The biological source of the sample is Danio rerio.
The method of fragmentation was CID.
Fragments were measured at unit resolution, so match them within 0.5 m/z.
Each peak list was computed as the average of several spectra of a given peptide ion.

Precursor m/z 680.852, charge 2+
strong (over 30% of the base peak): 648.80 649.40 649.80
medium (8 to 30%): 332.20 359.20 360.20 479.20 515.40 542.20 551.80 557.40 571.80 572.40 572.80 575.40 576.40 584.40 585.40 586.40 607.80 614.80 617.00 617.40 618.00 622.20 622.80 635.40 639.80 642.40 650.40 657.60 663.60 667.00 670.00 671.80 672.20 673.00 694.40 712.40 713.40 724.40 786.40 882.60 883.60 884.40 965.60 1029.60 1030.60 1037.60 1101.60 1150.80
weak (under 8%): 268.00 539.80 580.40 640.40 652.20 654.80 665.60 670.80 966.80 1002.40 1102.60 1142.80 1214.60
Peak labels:
- 359.20: y3 +VLK
- 575.40: y5 +SE
- 712.40: y6 +H
- 882.60: y8 +GI
- 1029.60: y9 +M[+15.9949]
- 515.40: y9^2
- 1142.80: y10 +I
- 332.20: b3 +M[+15.9949]AI
- 479.20: b4 +M[+15.9949]
- 649.40: b6 +GI
- 786.40: b7 +H
- 1002.40: b9 +SE
- 1101.60: b10 +V
- 1214.60: b11 +L
- 557.40: y5-H2O
- 694.40: y6-H2O
- 672.20: p-H2O^2
- 576.40: y5 13C
- 713.40: y6 13C
- 883.60: y8 13C
- 1030.60: y9 13C
- 1102.60: b10 13C
Sequences that fit:
  M[+15.9949]AIM[+15.9949]GIHSEVLK (99%)
Theoretical neutral mass: 1359.6890 Da
Share of listed intensity explained: 36%
Bond coverage: 8 of 11